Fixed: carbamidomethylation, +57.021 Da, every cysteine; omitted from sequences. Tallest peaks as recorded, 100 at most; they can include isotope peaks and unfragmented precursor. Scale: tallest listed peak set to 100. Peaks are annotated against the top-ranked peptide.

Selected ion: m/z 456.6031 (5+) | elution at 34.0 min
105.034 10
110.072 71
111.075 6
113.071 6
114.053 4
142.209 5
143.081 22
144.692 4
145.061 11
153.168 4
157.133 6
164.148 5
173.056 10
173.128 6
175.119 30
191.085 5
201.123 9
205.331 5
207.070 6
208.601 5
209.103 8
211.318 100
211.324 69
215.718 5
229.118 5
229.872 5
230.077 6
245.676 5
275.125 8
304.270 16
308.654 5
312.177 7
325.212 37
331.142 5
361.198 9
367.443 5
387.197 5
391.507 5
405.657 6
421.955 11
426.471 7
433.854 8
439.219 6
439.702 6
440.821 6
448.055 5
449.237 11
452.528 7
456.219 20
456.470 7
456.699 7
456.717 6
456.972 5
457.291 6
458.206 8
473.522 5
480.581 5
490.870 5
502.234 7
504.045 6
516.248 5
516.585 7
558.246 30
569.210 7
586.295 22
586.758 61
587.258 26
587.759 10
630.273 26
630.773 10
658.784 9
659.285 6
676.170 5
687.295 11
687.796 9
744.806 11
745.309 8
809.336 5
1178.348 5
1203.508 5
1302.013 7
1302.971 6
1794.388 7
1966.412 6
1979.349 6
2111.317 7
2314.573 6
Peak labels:
- 175.119: y1
- 312.177: y2
- 449.237: y3
- 586.295: y4
- 558.246: y9^2
- 586.758: y10^2
- 391.507: y10^3
- 630.273: y11^2
- 658.784: y12^2
- 687.295: y13^2
- 744.806: y14^2
- 1203.508: b14-H2O
- 191.085: a2
- 230.077: DGG internal
- 110.072: Imm-H
- 111.075: Imm-H+i
- 587.258: y10^2+i
- 587.759: y10^2+2i
- 630.773: y11^2+i
- 659.285: y12^2+i
- 687.796: y13^2+i
- 745.309: y14^2+i
Interpretation: SMGMASLLDGGSGGGDYHHHHR (confidence 90%)
Mods: none
Neutral mass: 2277.979 Da
Stretches of unproven order: S1-L8, G14-H18

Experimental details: Species of origin: Homo sapiens. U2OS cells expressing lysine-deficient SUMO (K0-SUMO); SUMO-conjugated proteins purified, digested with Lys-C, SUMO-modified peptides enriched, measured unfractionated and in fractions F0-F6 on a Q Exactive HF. Conditions of this sample: strain: U2OS; material: cells; extract: SUMO-modified peptides enriched; method: Q Exactive HF, fractionated; fraction: fraction 4. The peptide ions were fragmented by HCD.